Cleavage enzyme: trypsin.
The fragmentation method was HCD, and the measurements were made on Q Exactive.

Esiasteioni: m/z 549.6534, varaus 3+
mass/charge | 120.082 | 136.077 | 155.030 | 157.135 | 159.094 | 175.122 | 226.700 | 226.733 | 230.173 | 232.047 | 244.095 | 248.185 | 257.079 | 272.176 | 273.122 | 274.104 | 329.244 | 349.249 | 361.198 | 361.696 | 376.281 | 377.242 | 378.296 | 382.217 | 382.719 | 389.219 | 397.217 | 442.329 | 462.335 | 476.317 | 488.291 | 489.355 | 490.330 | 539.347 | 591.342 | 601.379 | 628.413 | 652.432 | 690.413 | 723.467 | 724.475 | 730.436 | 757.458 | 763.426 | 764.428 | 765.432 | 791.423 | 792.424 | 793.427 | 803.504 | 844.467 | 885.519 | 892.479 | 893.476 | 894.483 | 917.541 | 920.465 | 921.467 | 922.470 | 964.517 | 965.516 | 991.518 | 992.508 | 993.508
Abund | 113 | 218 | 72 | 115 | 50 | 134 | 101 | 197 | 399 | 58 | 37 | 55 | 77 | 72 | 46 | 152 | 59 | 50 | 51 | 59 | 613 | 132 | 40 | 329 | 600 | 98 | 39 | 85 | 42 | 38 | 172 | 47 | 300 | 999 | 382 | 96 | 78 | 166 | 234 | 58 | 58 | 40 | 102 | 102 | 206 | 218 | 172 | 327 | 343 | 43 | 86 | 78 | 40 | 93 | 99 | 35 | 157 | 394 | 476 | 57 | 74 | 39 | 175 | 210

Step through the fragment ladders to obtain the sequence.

With m/z 549.6534 and charge 3+, the precursor has a neutral mass of 1645.938 Da.

y-ion ladder, read starting at the C-terminus, from H2O plus a proton (19.018):
y1 175.122: +156.104 = R
y3 389.219: +214.097 = a gap, perhaps D + V
y4 488.291: +99.072 = V
y5 601.379: +113.088 = L/I
y6 730.436: +129.057 = E
y7 844.467: +114.031 = N
Beyond the last y ion, up to the whole peptide (MH+): 802.48 = unidentified residues

Take a proton (1.007) as the start and read the b series from the N-terminus:
b1 329.244: +328.237 = V with the terminal +229.16
b2 476.317: +147.073 = F
b3 591.342: +115.025 = D
b4 690.413: +99.071 = V
b5 803.504: +113.091 = L/I
b6 917.541: +114.037 = N

So far the sequence reads [TMT6plex]-VFDVLNELV<gap 214.097>R, with masses in place of the unread parts. L = Leu or Ile.

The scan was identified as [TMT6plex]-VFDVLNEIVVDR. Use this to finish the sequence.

The gap of 214.097 is VD, calculated 214.095.
Total: 1645.924 Da calculated, 1645.938 Da from the precursor.

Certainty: 0.99
Fragment annotation:
m/z 120.082: F immonium
m/z 175.122: y1+
m/z 230.173: whole tag
m/z 273.122: y2-NH3+
m/z 329.244: b1+
m/z 389.219: y3+
m/z 476.317: b2+
m/z 488.291: y4+
m/z 591.342: b3+
m/z 601.379: y5+
m/z 690.413: b4+
m/z 730.436: y6+
m/z 803.504: b5+
m/z 844.467: y7+
m/z 917.541: b6+